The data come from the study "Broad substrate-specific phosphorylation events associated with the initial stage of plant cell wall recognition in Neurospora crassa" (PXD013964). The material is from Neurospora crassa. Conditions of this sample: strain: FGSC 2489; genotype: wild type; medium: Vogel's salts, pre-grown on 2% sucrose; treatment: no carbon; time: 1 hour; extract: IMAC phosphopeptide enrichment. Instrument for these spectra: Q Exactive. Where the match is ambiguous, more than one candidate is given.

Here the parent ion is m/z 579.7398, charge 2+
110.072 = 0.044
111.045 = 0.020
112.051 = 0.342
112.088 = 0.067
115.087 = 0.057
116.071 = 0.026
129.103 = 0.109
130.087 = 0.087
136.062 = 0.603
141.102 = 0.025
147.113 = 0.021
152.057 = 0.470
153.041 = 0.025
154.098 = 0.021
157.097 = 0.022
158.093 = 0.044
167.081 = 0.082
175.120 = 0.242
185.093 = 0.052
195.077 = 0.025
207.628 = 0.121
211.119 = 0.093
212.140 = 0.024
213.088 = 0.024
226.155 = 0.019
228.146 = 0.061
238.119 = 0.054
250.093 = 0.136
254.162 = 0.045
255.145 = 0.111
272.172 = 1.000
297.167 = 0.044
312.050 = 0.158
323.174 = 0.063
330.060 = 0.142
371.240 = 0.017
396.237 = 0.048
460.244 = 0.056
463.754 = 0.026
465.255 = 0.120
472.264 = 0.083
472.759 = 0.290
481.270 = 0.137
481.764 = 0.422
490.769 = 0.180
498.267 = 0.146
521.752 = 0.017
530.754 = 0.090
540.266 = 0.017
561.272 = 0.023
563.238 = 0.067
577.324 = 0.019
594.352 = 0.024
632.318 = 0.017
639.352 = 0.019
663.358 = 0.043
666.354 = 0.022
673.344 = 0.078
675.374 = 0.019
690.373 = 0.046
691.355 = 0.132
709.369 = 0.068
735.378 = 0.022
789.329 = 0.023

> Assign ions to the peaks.
175.120 [y1], 272.172 [y2], 498.267 [y4], 228.146 [b2], 158.093 [y1-NH3], 254.162 [y2-H2O], 255.145 [y2-NH3], 666.354 [y6-H3PO4], 211.119 [b2-NH3], 297.167 [b3-H3PO4], 396.237 [b4-H3PO4], 563.238 [b5-H3PO4], 789.329 [b7-H3PO4], 530.754 [p-H3PO4++], 112.088 [imm. R-NH3]

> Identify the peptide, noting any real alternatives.
ARS(ph)VS(ph)PEPR
Probability correct: 99%
Other candidates: -

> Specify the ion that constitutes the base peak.
At m/z 272.172: y2, corresponding to the last 2 residues (PR), charge 1+.

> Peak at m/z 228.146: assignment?
Ion b2 is the peak at m/z 228.146: the first 2 residues (AR), charge 1+.

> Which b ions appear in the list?
b2.